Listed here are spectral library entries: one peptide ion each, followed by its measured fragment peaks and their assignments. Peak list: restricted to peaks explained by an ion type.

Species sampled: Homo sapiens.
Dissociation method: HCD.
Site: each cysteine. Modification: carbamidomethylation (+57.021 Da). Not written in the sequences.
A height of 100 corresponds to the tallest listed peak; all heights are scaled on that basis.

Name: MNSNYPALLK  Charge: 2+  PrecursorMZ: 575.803
129.103: 32 y1-H2O, 130.087: 28 y1-NH3, 136.077: 19 Y immonium, 141.103: 9 int PA-CO, 147.114: 36 y1,
169.098: 30 int PA, 174.089: 3 int NS-CO, 202.085: 23 int NS, 229.066: 30 b2-NH3, 242.187: 9 y2-H2O,
246.092: 32 b2, 260.199: 26 y2, 282.183: 62 int PAL, 316.100: 6 b3-NH3, 332.163: 6 int YPA,
333.126: 6 b3, 365.148: 5 int SNY, 373.284: 16 y3, 395.267: 21 int PALL, 430.146: 6 b4-NH3,
444.320: 13 y4, 445.248: 9 int YPAL, 541.375: 100 y5, 704.439: 34 y6, 801.450: 5 y7-NH3,
818.488: 14 y7, 905.515: 40 y8, 1002.533: 8 y9-NH3, 1019.561: 13 y9
Probability: 0.99

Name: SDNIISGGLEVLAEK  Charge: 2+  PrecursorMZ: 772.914
129.100: 11 y1-H2O, 130.084: 5 y1-NH3, 147.111: 8 y1, 175.071: 6 a2, 183.111: 5 int IS-H2O,
200.139: 25 int NI-CO, 201.123: 4 int IS, 203.066: 22 b2, 228.134: 16 int NI, 230.076: 7 int DN,
243.134: 6 int LE, 258.144: 7 y2-H2O, 276.155: 10 y2, 289.114: 11 a3, 299.098: 5 b3-H2O,
300.155: 4 int GLE, 315.166: 9 int ISGG, 317.108: 100 b3, 347.192: 21 y3, 357.176: 7 int GGLE,
402.197: 49 a4, 412.181: 6 b4-H2O, 413.167: 4 b4-NH3, 413.240: 4 int EVLA, 428.250: 7 int NIIS,
430.192: 40 b4, 456.244: 8 int DNII, 460.275: 33 y4, 515.281: 8 a5, 525.266: 9 b5-H2O,
543.276: 26 b5, 559.344: 17 y5, 688.387: 7 y6, 858.491: 9 y8, 915.513: 27 y9,
1002.544: 79 y10, 1115.628: 63 y11, 1228.706: 5 y12
Probability: 0.99

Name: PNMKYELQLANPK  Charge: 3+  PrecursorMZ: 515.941
129.102: 67 y1-H2O, 136.076: 50 Y immonium, 147.113: 17 y1, 184.108: 11 a2, 212.103: 41 b2,
226.155: 22 y2-H2O, 242.150: 12 int LQ, 244.166: 100 y2, 260.143: 9 int MK, 293.113: 9 int YE,
313.188: 9 int QLA, 341.181: 13 y3-NH3, 343.144: 17 b3, 358.208: 26 y3, 429.246: 52 y4,
438.717: 10 b7 2+, 454.216: 9 b4-NH3, 471.239: 8 b4, 502.749: 8 b8 2+, 510.266: 13 precursor-NH3 3+,
510.596: 14 precursor-NH3 3+ isotope, 542.330: 83 y5, 602.346: 12 y10 2+, 634.302: 9 b5, 653.363: 35 y6-NH3,
667.859: 13 y11 2+, 670.389: 50 y6, 716.371: 14 y12-NH3 2+, 724.884: 26 y12 2+, 745.336: 11 b6-H2O,
746.321: 13 b6-NH3, 763.344: 16 b6, 783.469: 19 y7, 876.423: 11 b7, 912.515: 17 y8,
1075.576: 33 y9
Probability: 0.99

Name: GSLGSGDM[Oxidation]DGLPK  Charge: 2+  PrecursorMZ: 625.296
117.067: 3 a2, 129.103: 12 y1-H2O, 145.062: 12 b2, 147.114: 12 y1, 173.130: 5 int SL-CO,
201.124: 3 int SL, 226.156: 18 y2-H2O, 240.136: 37 b3-H2O, 244.167: 86 y2, 258.146: 11 b3,
287.175: 4 a4, 297.160: 3 b4-H2O, 315.168: 12 b4, 414.274: 17 y4, 468.215: 3 y9 2+,
487.719: 17 y10-H2O 2+, 496.723: 4 y10 2+, 529.302: 4 y5, 544.261: 13 y11-H2O 2+, 553.266: 15 y11 2+,
616.296: 4 precursor-H2O 2+, 676.339: 5 y6, 784.389: 16 y8-CH4SO, 791.361: 6 y7, 848.383: 35 y8,
871.422: 5 y9-CH4SO, 928.442: 27 y10-CH4SO, 935.417: 46 y9, 974.426: 13 y10-H2O, 992.442: 100 y10
Probability: 0.99